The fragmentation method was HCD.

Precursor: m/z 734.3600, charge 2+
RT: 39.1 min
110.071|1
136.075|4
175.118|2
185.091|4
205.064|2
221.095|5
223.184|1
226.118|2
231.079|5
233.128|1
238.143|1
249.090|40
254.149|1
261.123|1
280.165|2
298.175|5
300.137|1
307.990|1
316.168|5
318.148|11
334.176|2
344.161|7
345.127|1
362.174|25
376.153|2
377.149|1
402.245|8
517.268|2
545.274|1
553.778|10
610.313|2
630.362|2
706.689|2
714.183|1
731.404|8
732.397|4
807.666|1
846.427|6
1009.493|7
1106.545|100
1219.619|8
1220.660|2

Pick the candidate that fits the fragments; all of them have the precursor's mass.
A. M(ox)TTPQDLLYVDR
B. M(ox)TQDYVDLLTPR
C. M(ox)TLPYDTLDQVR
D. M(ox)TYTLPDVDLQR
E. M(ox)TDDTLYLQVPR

C
The matched b and y ions number 4 for A, 5 for B, 13 for C, 5 for D and 4 for E.

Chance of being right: 99%
Peak labels:
- 136.075: immonium Y
- 175.118: y1
- 185.091: b2-CH4SO
- 221.095: a2
- 231.079: b2-H2O
- 233.128: int. PY-CO
- 249.090: b2
- 261.123: int. PY
- 298.175: b3-CH4SO
- 334.176: a3
- 344.161: b3-H2O
- 362.174: b3
- 376.153: int. PYD
- 402.245: y3
- 517.268: y4
- 553.778: y9++
- 610.313: y10++
- 630.362: y5
- 731.404: y6
- 846.427: y7
- 1009.493: y8
- 1106.545: y9
- 1219.619: y10